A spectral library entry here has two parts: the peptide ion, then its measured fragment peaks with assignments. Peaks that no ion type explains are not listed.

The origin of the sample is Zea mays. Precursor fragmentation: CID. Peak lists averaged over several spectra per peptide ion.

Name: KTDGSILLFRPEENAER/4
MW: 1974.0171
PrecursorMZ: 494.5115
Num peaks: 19
461.2214 6 a5
471.2120 17 b5-H2O
488.2677 5 b9++
489.2243 27 b5
492.2240 7 y8-NH3++
565.7611 5 y9-NH3++
574.2684 64 y9++
574.3085 15 a6
584.2963 16 b6-H2O
602.3045 37 b6
618.2714 11 y5
622.2999 5 y10-NH3++
630.8099 100 y10++
687.3507 58 y11++
697.3803 4 b7-H2O
715.3859 16 b7
747.3129 5 y6
827.3442 7 y7-NH3
844.3648 31 y7
Posterior probability: 0.99

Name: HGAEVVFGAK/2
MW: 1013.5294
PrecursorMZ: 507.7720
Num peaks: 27
195.0848 5 b2
218.1455 7 y2
266.1198 6 b3
275.1658 18 y3
357.1717 10 internal GAEV
367.1653 5 a4
395.1597 24 b4
422.2331 38 y4
466.2324 18 a5
476.2139 6 b5-H2O
494.2271 57 b5
498.7582 11 prec-H2O++
521.2974 16 y5
565.2991 16 a6
575.2813 7 b6-H2O
593.2937 75 b6
620.3670 13 y6
712.3651 10 a7
740.3627 26 b7
749.4082 16 y7
769.3893 6 a8
779.3719 5 b8-H2O
797.3827 33 b8
820.4440 38 y8
840.4243 9 a9
868.4187 25 b9
877.4642 100 y9
Posterior probability: 0.99

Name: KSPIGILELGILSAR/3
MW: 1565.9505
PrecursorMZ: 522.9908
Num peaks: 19
333.1808 14 y3
381.2417 6 internal PIGI
446.2642 43 y4
483.2852 11 b5
559.3489 16 y5
568.3720 9 a6
578.3560 5 b6-H2O
596.3672 36 b6
616.3685 100 y6
623.3680 6 internal PIGILE
681.4533 6 a7
709.4501 24 b7
729.4501 39 y7
810.5059 4 a8
820.4823 4 b8-H2O
838.4937 41 b8
858.4921 24 y8
1008.5971 16 b10
1121.6766 4 b11
Posterior probability: 0.99

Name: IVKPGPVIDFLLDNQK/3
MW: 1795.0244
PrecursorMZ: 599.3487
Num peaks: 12
346.2222 29 b7++
504.2332 40 y4
579.3017 34 internal PGPVID
617.3172 100 y5
691.4425 94 b7
728.3851 16 y13++
730.4024 78 y6
792.4327 29 y14++
792.9360 31 y14++ 13C
841.9743 38 y15++
919.5506 24 b9
992.4944 88 y8
Posterior probability: 0.99